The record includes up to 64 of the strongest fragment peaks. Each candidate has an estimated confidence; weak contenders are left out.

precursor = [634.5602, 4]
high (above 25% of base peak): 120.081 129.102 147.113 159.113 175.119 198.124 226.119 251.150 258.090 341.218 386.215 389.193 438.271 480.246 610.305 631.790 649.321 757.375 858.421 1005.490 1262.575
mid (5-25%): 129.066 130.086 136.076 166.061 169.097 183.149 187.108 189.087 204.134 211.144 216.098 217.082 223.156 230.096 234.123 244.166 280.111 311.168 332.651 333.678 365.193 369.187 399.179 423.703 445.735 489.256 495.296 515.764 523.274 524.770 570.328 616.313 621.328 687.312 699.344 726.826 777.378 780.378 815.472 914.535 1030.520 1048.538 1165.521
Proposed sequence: LHNFHQLSAPQPC(cam)FTFSHPNR (0.99)
Modifications: carbamidomethylation on C13
Elemental formula: C114H163N35O30S
Calculated mass: 2534.2026 Da
Cleavages seen: 16 of 20
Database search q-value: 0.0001
Residues whose order the peaks leave open: L1-H2, F4-H5, P10-Q11, P19-N20
Assignments:
ion	m/z
y1	175.119
y3	386.215
y4	523.274
y5	610.305
y6	757.375
y7	858.421
y8	1005.490
y9	1165.521
y10	1262.575
y10 2+	631.790
b2	251.150
b3	365.193
b5	649.321
b6	777.378
b6 2+	389.193
b7 2+	445.735
b8 2+	489.256
b9	1048.538
b9 2+	524.770
y3-NH3	369.187
y11-NH3 2+	687.312
b8-H2O 2+	480.246
b9-H2O	1030.520
b9-H2O 2+	515.764
a2	223.156
a5	621.328
internal AP	169.097
internal PQ-CO	198.124
internal PQ	226.119
internal PC(cam)-CO	230.096
internal PC(cam)	258.090
internal HNF	399.179
imm(F)	120.081

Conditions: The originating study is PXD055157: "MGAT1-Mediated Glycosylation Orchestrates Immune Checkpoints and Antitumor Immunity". The biological source of the sample is Homo sapiens. Experimental condition: strain: MDA-MB-468; material: cell lysate; extract: anti-Flag immunopurification, on-bead digest. Proteolytic enzyme: trypsin. MS instrument: Q Exactive Plus | fragmentation: HCD.